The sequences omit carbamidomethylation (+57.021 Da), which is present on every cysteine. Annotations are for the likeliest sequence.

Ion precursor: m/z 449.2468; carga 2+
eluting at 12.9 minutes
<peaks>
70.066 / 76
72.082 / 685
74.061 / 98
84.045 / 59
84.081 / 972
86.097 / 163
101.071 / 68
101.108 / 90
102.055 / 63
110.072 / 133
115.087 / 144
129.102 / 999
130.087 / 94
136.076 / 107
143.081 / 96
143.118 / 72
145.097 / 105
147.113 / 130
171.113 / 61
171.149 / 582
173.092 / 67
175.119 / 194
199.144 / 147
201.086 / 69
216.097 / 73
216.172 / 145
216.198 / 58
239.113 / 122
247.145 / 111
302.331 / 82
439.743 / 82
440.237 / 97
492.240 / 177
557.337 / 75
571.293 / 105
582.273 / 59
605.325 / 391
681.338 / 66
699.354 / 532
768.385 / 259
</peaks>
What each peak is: 70.066 immonium P, 72.082 immonium V, 171.149 a2, 175.119 y1, 199.144 b2, 440.237 parent-H2O^2, 571.293 y6, 699.354 y8
Likeliest peptide: VVGAGANGPR (90%)
Modifications: none | Formula: C37H64N14O12 | Calculated monoisotopic mass: 896.4828 Da | Error: -4.2 ppm | Intensity explained: 31% | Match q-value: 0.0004 | Protein: Clathrin associated adaptor complex/ mu2 subunit/ C-terminal domain protein (QR46_2108, A0A132NUX3) | Taxon: Giardia duodenalis

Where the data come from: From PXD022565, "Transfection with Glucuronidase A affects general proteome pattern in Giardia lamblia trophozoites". Sample source (organism): Giardia duodenalis assemblage B. Recorded for this sample: strain: WBC6; material: trophozoites; genotype: wild type (untransfected); medium: modified TYI-S-33. The proteins were cleaved with trypsin. The spectra come from Q Exactive HF, and fragmentation was by HCD.